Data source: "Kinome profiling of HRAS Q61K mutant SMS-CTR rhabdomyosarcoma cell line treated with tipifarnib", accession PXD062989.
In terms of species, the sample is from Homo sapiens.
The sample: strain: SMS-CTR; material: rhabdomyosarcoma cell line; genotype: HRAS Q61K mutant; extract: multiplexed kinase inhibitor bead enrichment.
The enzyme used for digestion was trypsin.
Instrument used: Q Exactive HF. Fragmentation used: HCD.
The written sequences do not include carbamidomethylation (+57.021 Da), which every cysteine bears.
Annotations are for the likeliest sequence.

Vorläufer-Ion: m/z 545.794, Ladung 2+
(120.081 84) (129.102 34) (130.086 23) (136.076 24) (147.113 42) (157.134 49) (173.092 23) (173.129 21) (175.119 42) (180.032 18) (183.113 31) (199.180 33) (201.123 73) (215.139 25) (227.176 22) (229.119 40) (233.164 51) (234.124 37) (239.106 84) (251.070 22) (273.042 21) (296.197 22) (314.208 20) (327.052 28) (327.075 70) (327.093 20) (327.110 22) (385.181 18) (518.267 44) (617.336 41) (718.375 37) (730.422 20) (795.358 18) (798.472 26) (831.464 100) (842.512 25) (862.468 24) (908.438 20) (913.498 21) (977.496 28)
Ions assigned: 129.102 = y1-H2O | 130.086 = y1-NH3 | 147.113 = y1 | 201.123 = a2 | 229.119 = b2 | 730.422 = y6-H2O | 798.472 = y7-CH4SO | 862.468 = y7 | 913.498 = y8-CH4SO | 977.496 = y8
Likeliest peptide: LDNDIM[+15.9949]LIK - 70% or none of these - 30%
Measured neutral mass: 1089.573 Da